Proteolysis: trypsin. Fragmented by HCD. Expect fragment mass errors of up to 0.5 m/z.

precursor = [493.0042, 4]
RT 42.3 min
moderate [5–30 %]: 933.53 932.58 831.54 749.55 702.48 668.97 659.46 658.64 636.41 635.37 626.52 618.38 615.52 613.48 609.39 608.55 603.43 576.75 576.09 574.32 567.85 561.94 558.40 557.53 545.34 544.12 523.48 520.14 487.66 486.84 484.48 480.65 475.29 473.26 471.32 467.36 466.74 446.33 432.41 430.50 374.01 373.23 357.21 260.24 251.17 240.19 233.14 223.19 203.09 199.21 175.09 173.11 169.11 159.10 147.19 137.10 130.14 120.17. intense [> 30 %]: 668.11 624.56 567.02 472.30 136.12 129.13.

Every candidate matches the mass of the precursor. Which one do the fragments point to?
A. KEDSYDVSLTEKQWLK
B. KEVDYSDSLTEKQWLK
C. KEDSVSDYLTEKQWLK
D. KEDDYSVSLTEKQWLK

B fits best.

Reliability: very high
Identified fragments:
mz,ion
129.13,y1-H2O
136.12,immonium Y
147.19,y1
159.10,immonium W
240.19,b2-H2O
260.24,y2
357.21,b3
446.33,y3
472.30,b4
473.26,b4 M+1
523.48,y8²⁺
567.02,y9²⁺
574.32,y4
624.56,y10²⁺
635.37,b5
668.11,y11²⁺
702.48,y5
749.55,y12²⁺
831.54,y6
932.58,y7